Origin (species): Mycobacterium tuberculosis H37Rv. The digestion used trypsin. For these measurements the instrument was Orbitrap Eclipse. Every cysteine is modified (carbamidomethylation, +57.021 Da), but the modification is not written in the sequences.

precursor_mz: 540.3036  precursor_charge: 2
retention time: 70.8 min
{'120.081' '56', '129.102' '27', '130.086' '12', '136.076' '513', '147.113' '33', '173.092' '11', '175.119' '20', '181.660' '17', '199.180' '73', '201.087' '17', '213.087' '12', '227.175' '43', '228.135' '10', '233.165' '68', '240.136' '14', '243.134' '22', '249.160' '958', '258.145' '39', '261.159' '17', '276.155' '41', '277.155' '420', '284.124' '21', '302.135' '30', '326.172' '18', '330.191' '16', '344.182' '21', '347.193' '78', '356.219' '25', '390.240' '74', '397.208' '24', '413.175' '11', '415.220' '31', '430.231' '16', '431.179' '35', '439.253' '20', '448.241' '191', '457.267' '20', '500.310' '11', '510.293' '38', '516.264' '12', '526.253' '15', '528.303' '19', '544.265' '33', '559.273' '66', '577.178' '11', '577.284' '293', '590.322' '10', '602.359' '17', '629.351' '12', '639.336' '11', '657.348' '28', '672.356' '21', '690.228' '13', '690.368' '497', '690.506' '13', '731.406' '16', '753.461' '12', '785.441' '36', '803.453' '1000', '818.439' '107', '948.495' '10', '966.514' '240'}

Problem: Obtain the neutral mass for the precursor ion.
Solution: Mass (neutral) 1078.593 Da, computed as (m/z − 1.00728) × 2.

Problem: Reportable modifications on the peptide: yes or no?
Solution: No, none.

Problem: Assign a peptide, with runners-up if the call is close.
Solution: LYLIETAEK
Probability correct: 99%
Other contenders: none found

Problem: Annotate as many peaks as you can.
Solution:
147.113  y1
276.155  y2
347.193  y3
448.241  y4
577.284  y5
690.368  y6
803.453  y7
966.514  y8
277.155  b2
390.240  b3
129.102  y1-H2O
130.086  y1-NH3
258.145  y2-H2O
430.231  y4-H2O
559.273  y5-H2O
672.356  y6-H2O
785.441  y7-H2O
249.160  a2
173.092  internal TA
199.180  internal LI-CO
201.087  internal AE
227.175  internal LI
243.134  internal IE
284.124  internal ETA-H2O
302.135  internal ETA
326.172  internal IET-H2O
344.182  internal IET
356.219  internal LIE
415.220  internal IETA
431.179  internal ETAE
457.267  internal LIET
136.076  immonium Y